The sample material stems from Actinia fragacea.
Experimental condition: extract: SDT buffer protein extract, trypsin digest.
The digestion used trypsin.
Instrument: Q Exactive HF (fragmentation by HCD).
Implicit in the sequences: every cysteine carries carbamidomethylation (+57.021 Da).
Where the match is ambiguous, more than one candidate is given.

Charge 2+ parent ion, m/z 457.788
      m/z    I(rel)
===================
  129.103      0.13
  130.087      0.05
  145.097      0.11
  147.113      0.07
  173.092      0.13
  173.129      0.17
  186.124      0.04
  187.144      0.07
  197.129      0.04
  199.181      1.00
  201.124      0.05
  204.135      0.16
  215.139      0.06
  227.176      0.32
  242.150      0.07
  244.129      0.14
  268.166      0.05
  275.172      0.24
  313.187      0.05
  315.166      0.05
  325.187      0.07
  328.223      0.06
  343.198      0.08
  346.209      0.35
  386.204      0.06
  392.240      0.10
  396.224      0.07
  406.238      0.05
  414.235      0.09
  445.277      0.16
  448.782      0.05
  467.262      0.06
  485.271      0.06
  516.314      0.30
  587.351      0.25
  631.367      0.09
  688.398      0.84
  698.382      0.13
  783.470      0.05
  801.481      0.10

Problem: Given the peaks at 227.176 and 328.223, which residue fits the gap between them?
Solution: A difference of 101.047 is observed; it matches threonine (T), residue mass 101.048.

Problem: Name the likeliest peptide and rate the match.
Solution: LLTAAVAAGK - high, 99%

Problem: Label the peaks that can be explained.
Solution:
  129.103 y1-H2O
  130.087 y1-NH3
  145.097 TA-CO internal
  147.113 y1
  173.092 TA internal
  186.124 y2-H2O
  187.144 LT-CO internal
  197.129 LT-H2O internal
  199.181 a2
  204.135 y2
  215.139 LT internal
  227.176 b2
  242.150 AAV internal
  244.129 TAA internal
  275.172 y3
  313.187 AAVA internal
  328.223 b3
  343.198 TAAV internal
  346.209 y4
  392.240 y9-H2O 2+
  445.277 y5
  448.782 precursor-H2O 2+
  516.314 y6
  587.351 y7
  688.398 y8
  783.470 y9-H2O
  801.481 y9

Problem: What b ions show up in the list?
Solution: b2 and b3.

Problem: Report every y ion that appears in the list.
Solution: y1, y2, y3, y4, y5, y6, y7, y8 and y9.

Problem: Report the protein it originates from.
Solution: Acidic mammalian chitinase-like (LOC116307680, A0A6P8J1N3, Actinia tenebrosa), residues 182 to 191.